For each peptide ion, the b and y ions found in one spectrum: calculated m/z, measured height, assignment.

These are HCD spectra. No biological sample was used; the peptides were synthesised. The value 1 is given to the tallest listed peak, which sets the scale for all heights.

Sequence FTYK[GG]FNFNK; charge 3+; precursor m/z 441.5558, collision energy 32
(147.113, 0.51) y1
(249.123, 0.52) b2
(261.156, 0.70) y2
(408.224, 0.55) y3
(456.240, 0.09) y6 2+
(522.267, 0.69) y4
(537.772, 0.16) y7 2+
(654.325, 0.10) b4
(669.336, 1.00) y5
(911.473, 0.29) y6

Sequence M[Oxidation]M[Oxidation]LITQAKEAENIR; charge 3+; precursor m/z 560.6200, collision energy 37
(175.119, 0.18) y1
(288.203, 0.03) y2
(295.078, 0.28) b2
(402.246, 0.19) y3
(408.162, 0.16) b3
(430.235, 0.13) y7 2+
(465.754, 0.07) y8 2+
(529.783, 0.06) y9 2+
(531.289, 0.21) y4
(580.307, 0.47) y10 2+
(602.326, 0.67) y5
(636.849, 0.27) y11 2+
(693.391, 0.18) y12 2+
(731.368, 1.00) y6
(859.463, 0.44) y7
(930.500, 0.56) y8
(1058.559, 0.12) y9
(1159.607, 0.20) y10

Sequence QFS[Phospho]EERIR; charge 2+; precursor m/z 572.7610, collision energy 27
(175.119, 1.00) y1
(276.134, 0.09) b2
(287.177, 0.57) y4 2+
(288.203, 0.34) y2
(351.698, 0.57) y5 2+
(435.197, 0.38) y6 2+
(443.133, 0.08) b3
(444.304, 0.32) y3
(702.389, 0.20) y5
(869.388, 0.33) y6

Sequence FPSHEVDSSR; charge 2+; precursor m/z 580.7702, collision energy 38
(175.119, 0.24) y1
(245.128, 0.17) b2
(262.151, 0.02) y2
(332.160, 0.07) b3
(349.183, 0.68) y3
(415.194, 0.84) y7 2+
(450.198, 0.01) b8 2+
(458.710, 0.30) y8 2+
(464.210, 0.22) y4
(507.236, 0.37) y9 2+
(563.278, 0.59) y5
(598.262, 0.02) b5
(692.321, 1.00) y6
(812.357, 0.06) b7
(829.380, 0.37) y7
(899.389, 0.05) b8
(916.412, 0.76) y8
(1013.465, 0.15) y9

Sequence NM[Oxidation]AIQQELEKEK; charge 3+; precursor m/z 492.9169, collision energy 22
(147.113, 0.02) y1
(262.086, 0.24) b2
(323.692, 0.02) y5 2+
(333.123, 0.05) b3
(404.250, 0.02) y3
(446.207, 0.06) b4
(452.243, 0.07) y7 2+
(516.272, 0.14) y8 2+
(533.293, 0.04) y4
(572.814, 0.46) y9 2+
(574.265, 0.03) b5
(608.333, 1.00) y10 2+
(646.377, 0.07) y5
(665.819, 0.01) b11 2+
(681.850, 0.12) y11 2+
(702.324, 0.02) b6
(775.420, 0.03) y6
(831.367, 0.02) b7
(903.478, 0.02) y7

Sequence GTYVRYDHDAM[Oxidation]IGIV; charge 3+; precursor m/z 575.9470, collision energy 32
(118.086, 0.23) y1
(159.076, 0.02) b2
(231.170, 0.04) y2
(496.733, 0.03) b8 2+
(554.246, 0.20) b9 2+
(589.765, 0.52) b10 2+
(663.283, 1.00) b11 2+
(719.825, 0.09) b12 2+
(748.335, 0.42) b13 2+
(804.877, 0.02) b14 2+
(855.400, 0.03) b7
(992.458, 0.03) b8
(1107.485, 0.04) b9
(1178.522, 0.03) b10

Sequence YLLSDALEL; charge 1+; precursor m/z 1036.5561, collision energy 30
(261.145, 0.07) y2
(277.155, 1.00) b2
(390.239, 0.77) b3
(477.271, 0.06) b4
(592.298, 0.06) b5
(663.335, 0.29) b6
(776.419, 0.11) b7

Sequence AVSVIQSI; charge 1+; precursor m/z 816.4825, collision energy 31
(132.102, 0.21) y1
(171.113, 0.36) b2
(219.134, 0.09) y2
(258.145, 0.79) b3
(347.193, 0.30) y3
(357.213, 1.00) b4
(460.277, 0.13) y4
(470.297, 0.32) b5
(598.356, 0.06) b6
(685.388, 0.06) b7